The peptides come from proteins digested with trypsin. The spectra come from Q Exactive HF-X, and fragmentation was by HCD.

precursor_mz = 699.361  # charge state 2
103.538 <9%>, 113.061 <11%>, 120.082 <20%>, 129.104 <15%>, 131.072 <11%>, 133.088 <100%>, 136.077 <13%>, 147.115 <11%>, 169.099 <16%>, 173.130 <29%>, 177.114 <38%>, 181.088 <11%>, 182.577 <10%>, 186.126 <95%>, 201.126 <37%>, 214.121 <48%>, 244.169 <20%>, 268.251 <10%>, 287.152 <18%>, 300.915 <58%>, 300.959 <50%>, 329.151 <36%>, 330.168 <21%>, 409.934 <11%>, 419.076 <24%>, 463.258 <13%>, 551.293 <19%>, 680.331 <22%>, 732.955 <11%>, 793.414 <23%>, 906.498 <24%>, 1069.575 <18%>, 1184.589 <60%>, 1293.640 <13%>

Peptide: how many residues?
The peptide is 12 residues long.

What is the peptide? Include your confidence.
1) NVDYLIEYGSPK - confident, 99%

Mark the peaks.
129.104 → y1-H2O
136.077 → immonium Y
147.115 → y1
186.126 → a2
214.121 → b2
244.169 → y2
329.151 → b3
551.293 → y5
680.331 → y6
793.414 → y7
906.498 → y8
1069.575 → y9
1184.589 → y10

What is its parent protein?
Universal stress protein (KII88_08655, A0AB35G1F1, Leuconostoc gelidum), residues 85 to 96.

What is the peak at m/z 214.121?
m/z 214.121 is due to b2, that is, the first 2 residues (NV), charge 1+.